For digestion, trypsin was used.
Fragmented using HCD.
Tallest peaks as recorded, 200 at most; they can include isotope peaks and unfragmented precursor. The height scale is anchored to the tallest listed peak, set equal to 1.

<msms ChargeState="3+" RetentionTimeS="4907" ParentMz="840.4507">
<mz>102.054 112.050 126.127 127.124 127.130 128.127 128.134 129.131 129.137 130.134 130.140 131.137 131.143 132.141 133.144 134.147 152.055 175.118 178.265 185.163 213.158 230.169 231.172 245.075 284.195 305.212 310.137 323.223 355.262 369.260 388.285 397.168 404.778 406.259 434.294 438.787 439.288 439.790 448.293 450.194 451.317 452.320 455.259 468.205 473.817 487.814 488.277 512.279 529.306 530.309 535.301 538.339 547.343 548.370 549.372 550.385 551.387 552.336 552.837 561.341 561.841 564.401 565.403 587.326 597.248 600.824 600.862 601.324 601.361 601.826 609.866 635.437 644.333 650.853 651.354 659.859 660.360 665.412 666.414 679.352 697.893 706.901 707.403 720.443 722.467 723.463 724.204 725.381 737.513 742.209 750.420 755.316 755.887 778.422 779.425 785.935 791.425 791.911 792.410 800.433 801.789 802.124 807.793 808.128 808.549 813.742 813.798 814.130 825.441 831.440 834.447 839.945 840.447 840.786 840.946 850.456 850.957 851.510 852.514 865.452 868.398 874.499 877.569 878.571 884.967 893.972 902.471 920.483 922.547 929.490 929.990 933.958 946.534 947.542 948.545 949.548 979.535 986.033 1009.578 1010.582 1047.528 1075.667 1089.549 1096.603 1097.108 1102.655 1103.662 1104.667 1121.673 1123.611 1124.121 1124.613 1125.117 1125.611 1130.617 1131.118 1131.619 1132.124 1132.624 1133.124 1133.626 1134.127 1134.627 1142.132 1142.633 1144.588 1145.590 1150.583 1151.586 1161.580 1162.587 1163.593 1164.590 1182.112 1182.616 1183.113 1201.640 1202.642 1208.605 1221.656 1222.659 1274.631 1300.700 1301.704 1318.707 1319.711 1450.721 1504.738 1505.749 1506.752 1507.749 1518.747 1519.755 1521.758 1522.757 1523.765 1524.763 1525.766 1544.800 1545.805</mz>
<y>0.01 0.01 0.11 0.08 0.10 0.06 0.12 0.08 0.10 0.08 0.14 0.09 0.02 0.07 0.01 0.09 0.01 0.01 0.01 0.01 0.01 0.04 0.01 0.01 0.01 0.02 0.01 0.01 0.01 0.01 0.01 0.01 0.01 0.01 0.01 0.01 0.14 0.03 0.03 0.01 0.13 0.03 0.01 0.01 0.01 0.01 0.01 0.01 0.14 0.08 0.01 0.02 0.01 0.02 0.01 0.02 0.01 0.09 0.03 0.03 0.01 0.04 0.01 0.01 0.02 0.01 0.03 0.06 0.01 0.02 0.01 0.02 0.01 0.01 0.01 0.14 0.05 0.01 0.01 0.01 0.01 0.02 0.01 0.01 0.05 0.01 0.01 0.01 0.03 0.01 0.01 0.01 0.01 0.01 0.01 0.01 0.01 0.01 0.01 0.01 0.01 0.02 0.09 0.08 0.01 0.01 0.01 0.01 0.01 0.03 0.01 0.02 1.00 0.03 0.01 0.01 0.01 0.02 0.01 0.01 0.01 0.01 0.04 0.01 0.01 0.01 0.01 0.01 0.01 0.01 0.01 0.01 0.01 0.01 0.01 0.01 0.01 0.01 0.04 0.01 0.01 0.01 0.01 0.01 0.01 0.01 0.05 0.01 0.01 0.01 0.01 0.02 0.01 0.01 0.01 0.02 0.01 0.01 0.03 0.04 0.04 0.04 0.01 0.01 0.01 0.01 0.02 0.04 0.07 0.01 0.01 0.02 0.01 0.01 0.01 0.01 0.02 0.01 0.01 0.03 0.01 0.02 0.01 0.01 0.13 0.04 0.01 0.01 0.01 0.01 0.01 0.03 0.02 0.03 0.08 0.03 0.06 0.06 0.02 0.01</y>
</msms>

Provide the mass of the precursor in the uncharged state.
2518.330 Da, found by subtracting 1.00728 from the m/z and multiplying the difference by 3.

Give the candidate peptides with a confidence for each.
(tmtpro)-K(tmtpro)AS(ph)PEPPDSAESALK(tmtpro)
Confidence: very strong, 99%

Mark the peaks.
451.317: y1 +K(tmtpro)
564.401: y2 +L
635.437: y3 +A
722.467: y4 +S
851.510: y5 +E
922.547: y6 +A
1009.578: y7 +S
1124.613: y8 +D
1221.656: y9 +P
1318.707: y10 +P
659.859: y10 2+
1544.800: y12 +PE
737.513: b1 +(tmtpro)-K(tmtpro)
369.260: b1 2+
808.549: b2 +A
404.778: b2 2+
488.277: b3 2+ +S(ph)
1201.640: b5 +PE
601.324: b5 2+
755.887: b8 2+ +PPD
434.294: y1-NH3
1300.700: y10-H2O
650.853: y10-H2O 2+
877.569: b3-H3PO4
439.288: b3-H3PO4 2+
487.814: b4-H3PO4 2+
1103.662: b5-H3PO4
552.336: b5-H3PO4 2+
600.862: b6-H3PO4 2+
706.901: b8-H3PO4 2+
750.420: b9-H3PO4 2+
785.935: b10-H3PO4 2+
850.456: b11-H3PO4 2+
893.972: b12-H3PO4 2+
933.958: b12-H2O 2+
929.490: b13-H3PO4 2+
986.033: b14-H3PO4 2+
807.793: precursor-H3PO4 3+
834.447: precursor-H2O 3+
840.447: precursor 3+
310.137: PPD internal
397.168: PPDS internal
468.205: PPDSA internal
597.248: PPDSAE internal
102.054: E immonium
305.212: whole tag
126.127: tag reporter
127.124: tag reporter
127.130: tag reporter
128.127: tag reporter
128.134: tag reporter
129.131: tag reporter
129.137: tag reporter
130.134: tag reporter
130.140: tag reporter
131.137: tag reporter
131.143: tag reporter
132.141: tag reporter
133.144: tag reporter
134.147: tag reporter
439.790: b3-H3PO4 2+ M+1
452.320: y1 M+1
552.837: b5-H3PO4 2+ M+1
565.403: y2 M+1
601.361: b6-H3PO4 2+ M+1
601.826: b5 2+ M+1
651.354: y10-H2O 2+ M+1
660.360: y10 2+ M+1
707.403: b8-H3PO4 2+ M+1
808.128: precursor-H3PO4 3+ M+1
840.786: precursor 3+ M+1
850.957: b11-H3PO4 2+ M+1
852.514: y5 M+1
878.571: b3-H3PO4 M+1
929.990: b13-H3PO4 2+ M+1
1010.582: y7 M+1
1104.667: b5-H3PO4 M+1
1125.611: y8 M+1
1202.642: b5 M+1
1222.659: y9 M+1
1301.704: y10-H2O M+1
1319.711: y10 M+1
1545.805: y12 M+1